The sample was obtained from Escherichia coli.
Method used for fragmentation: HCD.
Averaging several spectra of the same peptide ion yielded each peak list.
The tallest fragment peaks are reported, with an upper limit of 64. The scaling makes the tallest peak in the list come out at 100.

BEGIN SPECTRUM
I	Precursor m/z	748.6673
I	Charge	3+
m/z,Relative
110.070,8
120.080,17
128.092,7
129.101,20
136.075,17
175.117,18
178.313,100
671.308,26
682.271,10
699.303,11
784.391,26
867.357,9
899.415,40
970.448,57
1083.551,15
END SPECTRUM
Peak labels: 970.448 -> y8, 899.415 -> y7, 671.308 -> y5, 784.391 -> y6, 175.117 -> y1, 120.080 -> Imm-F, 136.075 -> Imm-Y, 1083.551 -> y9, 699.303 -> b6, 682.271 -> b6-NH3, 867.357 -> b8-H2O
What it could be:
- QQQENAGEM[Oxidation]ELADLEGFYR - 90%
Molecular formula: C94H142N26O36S
Share of listed intensity explained: 65%
Protein: Arginine--tRNA ligase (argS, P11875)
Taxon: Escherichia coli
Order taken from the database: Q1-A6, G7-E10, E15-Y18